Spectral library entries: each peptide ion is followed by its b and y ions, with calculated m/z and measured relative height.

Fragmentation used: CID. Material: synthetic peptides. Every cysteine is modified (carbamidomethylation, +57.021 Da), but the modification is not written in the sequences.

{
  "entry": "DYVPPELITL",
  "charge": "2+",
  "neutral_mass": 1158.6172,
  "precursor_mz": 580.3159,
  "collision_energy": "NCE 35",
  "productMz": [233.1496, 279.0975, 346.2336, 378.1660, 459.3177, 475.2187, 572.2715, 685.4131, 701.3141, 782.4658, 814.3981, 881.5342, 927.4822, 1028.5299],
  "int": [160, 310, 40, 460, 190, 110, 360, 90, 210, 999, 70, 40, 340, 100],
  "assignment": ["y2", "b2", "y3", "b3", "y4", "b4", "b5", "y6", "b6", "y7", "b7", "y8", "b8", "b9"]
}

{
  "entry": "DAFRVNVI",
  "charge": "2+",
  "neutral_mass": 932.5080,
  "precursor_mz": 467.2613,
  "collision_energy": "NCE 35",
  "productMz": [132.1019, 187.0713, 231.1703, 334.1397, 345.2133, 352.1797, 374.2292, 401.7140, 409.7478, 444.2816, 490.2408, 589.3093, 600.3828, 703.3522, 747.4512, 802.4206],
  "int": [20, 90, 120, 40, 50, 80, 30, 869, 10, 190, 120, 120, 90, 270, 220, 999],
  "assignment": ["y1", "b2", "y2", "b3", "y3", "b6 2+", "y6 2+", "b7 2+", "y7 2+", "y4", "b4", "b5", "y5", "b6", "y6", "b7"]
}

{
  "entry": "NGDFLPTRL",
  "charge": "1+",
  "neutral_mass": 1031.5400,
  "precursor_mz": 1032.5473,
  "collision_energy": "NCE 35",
  "productMz": [486.3035, 599.3875, 746.4559, 861.4828, 901.4526, 918.5043],
  "int": [30, 20, 999, 50, 70, 20],
  "assignment": ["y4", "y5", "y6", "y7", "b8", "y8"]
}